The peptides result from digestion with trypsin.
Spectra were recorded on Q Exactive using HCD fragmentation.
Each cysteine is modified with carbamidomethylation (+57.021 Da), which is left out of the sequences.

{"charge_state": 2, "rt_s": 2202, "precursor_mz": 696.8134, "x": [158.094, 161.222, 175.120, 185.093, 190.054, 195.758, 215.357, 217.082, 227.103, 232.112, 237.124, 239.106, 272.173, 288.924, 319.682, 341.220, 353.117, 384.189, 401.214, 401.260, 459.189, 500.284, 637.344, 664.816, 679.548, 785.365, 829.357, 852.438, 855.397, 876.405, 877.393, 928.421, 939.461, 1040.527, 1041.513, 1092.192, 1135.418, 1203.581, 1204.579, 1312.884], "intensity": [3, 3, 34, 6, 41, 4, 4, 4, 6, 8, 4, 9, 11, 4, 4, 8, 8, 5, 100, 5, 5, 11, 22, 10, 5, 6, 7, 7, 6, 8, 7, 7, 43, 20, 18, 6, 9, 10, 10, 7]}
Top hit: [+42.0106]-M[+15.9949]YTSSQHVPER, probability 99%
Modified residues: acetylation on the N-terminus and oxidation on M1; Monoisotopic mass: 1391.6140 Da; Precursor error: -1.2 ppm; Share of listed intensity explained: 68%; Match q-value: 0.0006; Observed mass: 1391.612 Da; Residues whose order the peaks leave open: S5-Q6, P9-E10
Assignments: 158.094 y1-NH3; 175.120 y1; 190.054 b1; 227.103 internal-PE; 353.117 b2; 384.189 y3-NH3; 401.214 y3; 500.284 y4; 637.344 y5; 664.816 prec-CH4SO^2; 852.438 y7; 928.421 b8-CH4SO; 939.461 y8; 1040.527 y9; 1203.581 y10; 1204.579 y10+i